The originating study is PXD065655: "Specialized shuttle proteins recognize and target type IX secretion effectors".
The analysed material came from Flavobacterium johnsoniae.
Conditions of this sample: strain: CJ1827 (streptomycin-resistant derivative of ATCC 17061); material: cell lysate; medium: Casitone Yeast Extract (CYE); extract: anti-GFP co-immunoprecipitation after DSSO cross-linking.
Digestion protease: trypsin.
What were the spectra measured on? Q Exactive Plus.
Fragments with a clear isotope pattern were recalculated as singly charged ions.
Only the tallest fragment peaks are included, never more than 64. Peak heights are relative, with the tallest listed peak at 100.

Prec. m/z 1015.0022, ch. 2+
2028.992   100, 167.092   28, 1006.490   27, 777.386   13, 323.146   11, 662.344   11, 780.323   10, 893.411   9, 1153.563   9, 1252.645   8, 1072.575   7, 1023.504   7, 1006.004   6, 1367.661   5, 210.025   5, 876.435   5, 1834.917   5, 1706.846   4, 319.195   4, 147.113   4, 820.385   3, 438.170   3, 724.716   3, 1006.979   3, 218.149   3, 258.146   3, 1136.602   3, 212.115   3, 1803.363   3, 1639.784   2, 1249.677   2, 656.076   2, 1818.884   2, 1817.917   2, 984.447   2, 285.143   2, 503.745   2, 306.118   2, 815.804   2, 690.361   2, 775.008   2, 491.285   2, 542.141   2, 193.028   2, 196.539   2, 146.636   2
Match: H[+57.0215]QDNLDLLFVDGNTATAK, moderate; else [+57.0215]-HQDNLDLLFVDGNTATAK, very low
The doubt is over which residue is modified.
Taxon: Flavobacterium johnsoniae
Observed mass: 2027.990 Da
What each peak is, assuming the first: p 2028.99; a1 167.09; b8 1006.49; y8 777.39; b2 323.15; y7 662.34; b6 780.32; b7 893.41; b9 1153.56; b10 1252.65; y10 1023.50; p-H2O²⁺ 1006.00; b11 1367.66; y9 876.44; y17 1834.92; y16 1706.85; y3 319.20; y1 147.11; b14²⁺ 820.39; b3 438.17; y2 218.15; y11 1136.60; b14 1639.78; y12 1249.68; y17-NH3 1817.92; y10-NH3²⁺ 503.75; b2-NH3 306.12; y5 491.29